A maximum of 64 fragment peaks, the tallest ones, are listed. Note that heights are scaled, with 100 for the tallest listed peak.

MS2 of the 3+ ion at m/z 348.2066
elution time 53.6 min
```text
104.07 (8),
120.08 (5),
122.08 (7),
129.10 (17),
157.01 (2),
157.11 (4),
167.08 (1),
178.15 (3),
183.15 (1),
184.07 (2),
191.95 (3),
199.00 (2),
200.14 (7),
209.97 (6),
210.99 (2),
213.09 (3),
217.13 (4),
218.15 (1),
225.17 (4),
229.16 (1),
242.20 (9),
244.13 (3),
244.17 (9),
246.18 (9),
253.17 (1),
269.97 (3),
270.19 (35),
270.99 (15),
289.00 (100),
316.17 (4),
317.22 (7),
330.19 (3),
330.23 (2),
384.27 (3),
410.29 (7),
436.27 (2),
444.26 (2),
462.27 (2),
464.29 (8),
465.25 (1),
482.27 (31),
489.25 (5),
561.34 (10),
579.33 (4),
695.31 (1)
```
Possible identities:
1) RLPDPFAKV [99%]
PTMs: none
Elemental formula: C49H79N13O12
Calculated monoisotopic mass: 1041.5971 Da
Share of listed intensity explained: 35%
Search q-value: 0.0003
Assigned peaks: imm F (120.08); y2-NH3 (229.16); a2 (242.20); y2 (246.18); b2-NH3 (253.17); b2 (270.19); internal PFA (316.17); y3 (317.22); internal PFAK (444.26); y4 (464.29); b4-NH3 (465.25); b4 (482.27); y5 (561.34); b5 (579.33)

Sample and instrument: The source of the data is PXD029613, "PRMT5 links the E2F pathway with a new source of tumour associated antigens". Sampled organism(s): Homo sapiens. Recorded for this sample: strain: HCT116; material: colon cancer cells. Digestion enzyme: none used. MS instrument: Orbitrap Fusion Lumos.